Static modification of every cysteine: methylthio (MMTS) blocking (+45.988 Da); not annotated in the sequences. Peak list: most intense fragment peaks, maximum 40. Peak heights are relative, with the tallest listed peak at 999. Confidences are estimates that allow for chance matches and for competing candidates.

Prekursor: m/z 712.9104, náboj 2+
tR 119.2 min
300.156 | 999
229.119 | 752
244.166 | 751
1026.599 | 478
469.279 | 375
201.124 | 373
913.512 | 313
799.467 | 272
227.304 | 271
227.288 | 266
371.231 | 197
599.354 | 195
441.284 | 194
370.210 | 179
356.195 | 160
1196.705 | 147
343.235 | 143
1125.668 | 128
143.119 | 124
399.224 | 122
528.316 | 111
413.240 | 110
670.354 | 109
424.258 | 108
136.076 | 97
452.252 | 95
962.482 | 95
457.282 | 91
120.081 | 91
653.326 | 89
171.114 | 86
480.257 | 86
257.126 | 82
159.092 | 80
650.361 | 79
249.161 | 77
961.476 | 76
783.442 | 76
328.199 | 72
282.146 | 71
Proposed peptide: VEAVLNSLAANVPK
ID confidence: 99%
Mods: none
Precursor mass error: +1.9 ppm
Cleavages seen: 10 of 13
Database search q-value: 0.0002
Precursor neutral mass: 1423.806 Da
Specificity: one end was not made by the enzyme
Peak labels:
244.166 y2
343.235 y3
457.282 y4
528.316 y5
599.354 y6
799.467 y8
913.512 y9
1026.599 y10
1125.668 y11
1196.705 y12
229.119 b2
300.156 b3
399.224 b4
282.146 b3-H2O
201.124 a2
371.231 a4
143.119 AV-CO internal
171.114 AV internal
257.126 AAN internal
356.195 AANV internal
370.210 LAAN internal
413.240 EAVL internal

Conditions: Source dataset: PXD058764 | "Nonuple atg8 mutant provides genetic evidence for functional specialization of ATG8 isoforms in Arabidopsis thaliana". Organism: Arabidopsis thaliana. The sample: strain: Col-0; material: seedlings, 7-day-old; extract: streptavidin pull-down of biotinylated proteins, on-bead trypsin digest. For digestion, trypsin was used. The instrument was Orbitrap Exploris 480, and the fragmentation method was HCD.